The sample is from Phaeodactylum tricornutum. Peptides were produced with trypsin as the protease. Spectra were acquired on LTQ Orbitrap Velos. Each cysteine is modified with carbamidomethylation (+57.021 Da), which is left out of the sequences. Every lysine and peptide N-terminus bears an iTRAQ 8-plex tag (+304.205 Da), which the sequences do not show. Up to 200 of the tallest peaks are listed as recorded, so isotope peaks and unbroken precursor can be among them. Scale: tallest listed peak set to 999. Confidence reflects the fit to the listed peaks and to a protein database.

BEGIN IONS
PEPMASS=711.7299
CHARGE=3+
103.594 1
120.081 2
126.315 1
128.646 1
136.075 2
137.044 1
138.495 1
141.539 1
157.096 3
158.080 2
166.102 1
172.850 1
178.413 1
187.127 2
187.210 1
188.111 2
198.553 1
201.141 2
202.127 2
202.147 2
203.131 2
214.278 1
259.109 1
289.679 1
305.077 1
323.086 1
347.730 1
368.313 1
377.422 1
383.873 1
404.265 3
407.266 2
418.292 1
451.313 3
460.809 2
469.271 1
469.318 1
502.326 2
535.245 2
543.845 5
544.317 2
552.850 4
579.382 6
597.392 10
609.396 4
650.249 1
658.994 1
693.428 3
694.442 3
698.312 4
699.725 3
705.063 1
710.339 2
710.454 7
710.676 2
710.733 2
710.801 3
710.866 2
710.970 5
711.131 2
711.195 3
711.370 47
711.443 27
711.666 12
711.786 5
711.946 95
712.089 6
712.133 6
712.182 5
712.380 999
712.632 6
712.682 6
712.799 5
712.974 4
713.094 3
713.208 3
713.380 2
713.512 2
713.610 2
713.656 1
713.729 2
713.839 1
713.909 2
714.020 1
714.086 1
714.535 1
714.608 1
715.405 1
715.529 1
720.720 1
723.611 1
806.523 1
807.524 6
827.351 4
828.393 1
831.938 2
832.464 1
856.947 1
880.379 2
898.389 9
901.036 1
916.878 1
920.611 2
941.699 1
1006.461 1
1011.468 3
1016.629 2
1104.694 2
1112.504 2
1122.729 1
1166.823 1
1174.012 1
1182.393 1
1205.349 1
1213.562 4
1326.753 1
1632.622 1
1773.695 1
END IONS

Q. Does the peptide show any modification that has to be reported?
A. Yes, the peptide carries deamidation on N12.

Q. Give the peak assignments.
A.
| m/z | ion |
|---|---|
| 535.245 | y(5) |
| 698.312 | y(6) +Y |
| 827.351 | y(7) +E |
| 898.389 | y(8) +A |
| 1011.468 | y(9) +L |
| 1112.504 | y(10) +T |
| 1213.562 | y(11) +T |
| 418.292 | b(1) +I |
| 694.442 | b(3) +LY |
| 807.524 | b(4) +I |
| 920.611 | b(5) +I |
| 880.379 | y(8)-H2O |
| 1104.694 | b(7)-H2O |
| 136.075 | immonium Y |

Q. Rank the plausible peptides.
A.
- ILYIITTLAEYN(deam)SGTR (0.85)
- another sequence or form (0.15)

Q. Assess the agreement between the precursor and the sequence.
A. Theoretical m/z = 711.7297, thus error = +0.3 ppm.

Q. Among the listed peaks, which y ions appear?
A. y5, y6, y7, y8, y9, y10 and y11.

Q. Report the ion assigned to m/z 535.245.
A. The ion y(5) accounts for m/z 535.245: the last 5 residues (NSGTR), charge 1+.

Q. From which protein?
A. Uncharacterized protein (PTTT1_LOCUS49866, A0A8J9X9R3), residues 118 to 133.